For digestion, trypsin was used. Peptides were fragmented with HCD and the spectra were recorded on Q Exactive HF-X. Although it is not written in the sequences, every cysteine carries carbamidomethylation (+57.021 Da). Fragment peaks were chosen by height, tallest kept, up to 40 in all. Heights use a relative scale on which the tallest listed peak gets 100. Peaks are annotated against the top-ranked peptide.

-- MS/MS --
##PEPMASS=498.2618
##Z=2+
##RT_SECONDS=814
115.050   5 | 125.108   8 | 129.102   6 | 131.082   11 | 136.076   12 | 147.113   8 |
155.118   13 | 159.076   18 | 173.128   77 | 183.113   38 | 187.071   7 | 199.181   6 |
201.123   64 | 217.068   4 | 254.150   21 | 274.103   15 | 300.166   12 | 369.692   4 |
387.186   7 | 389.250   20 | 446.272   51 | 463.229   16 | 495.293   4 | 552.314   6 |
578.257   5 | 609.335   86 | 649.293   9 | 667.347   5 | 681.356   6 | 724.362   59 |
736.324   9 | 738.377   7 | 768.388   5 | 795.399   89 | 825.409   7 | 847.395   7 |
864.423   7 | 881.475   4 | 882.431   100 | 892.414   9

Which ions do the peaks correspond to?
- 147.113: y1
- 389.250: y2
- 446.272: y3
- 609.335: y4
- 724.362: y5
- 795.399: y6
- 882.431: y7
- 201.123: b2
- 387.186: b4
- 129.102: y1-H2O
- 864.423: y7-H2O
- 183.113: b2-H2O
- 254.150: b3-H2O
- 173.128: a2
- 131.082: internal-SA-CO
- 159.076: internal-SA
- 187.071: internal-AD
- 274.103: internal-SAD
- 300.166: internal-GK[+114.0429]
- 463.229: internal-YGK[+114.0429]
- 578.257: internal-DYGK[+114.0429]
- 136.076: imm(Y)

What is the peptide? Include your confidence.
LSADYGK[+114.0429]K
Conf.: 0.95
Competing matches: none close

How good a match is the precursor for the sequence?
The computed m/z is 498.2615; the error is therefore +0.7 ppm.

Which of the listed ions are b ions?
b2 and b4.